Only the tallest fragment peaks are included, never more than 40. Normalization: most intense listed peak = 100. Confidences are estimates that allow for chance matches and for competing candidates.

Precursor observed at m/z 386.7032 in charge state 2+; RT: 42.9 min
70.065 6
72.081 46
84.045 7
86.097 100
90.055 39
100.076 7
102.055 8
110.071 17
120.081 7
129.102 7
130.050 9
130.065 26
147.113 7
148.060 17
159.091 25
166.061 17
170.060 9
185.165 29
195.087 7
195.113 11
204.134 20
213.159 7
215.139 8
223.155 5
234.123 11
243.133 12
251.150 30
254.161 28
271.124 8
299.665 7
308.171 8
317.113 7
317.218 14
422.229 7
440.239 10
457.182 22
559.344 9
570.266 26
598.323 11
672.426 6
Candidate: IHGFDLA (90%)
Calculated mass: 771.3915 Da; Matched intensity: 39%; From protein: Lactoperoxidase (LPO, P22079); Position in protein: 545-551; Protein's organism: Homo sapiens; Neutral mass: 771.392 Da; Order taken from the database: I1-H2, F4-D5
Ions assigned:
86.097: immonium L/I
90.055: y1+
110.071: immonium H
120.081: immonium F
223.155: a2+
251.150: b2+
308.171: b3+
457.182: int(HGFD)
570.266: b5+

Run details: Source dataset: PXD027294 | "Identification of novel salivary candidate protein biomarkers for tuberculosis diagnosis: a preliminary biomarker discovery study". Sample organism: Homo sapiens. Sample conditions: material: saliva. The proteins were cleaved with trypsin. Instrument used: Q Exactive. Fragmentation used: HCD.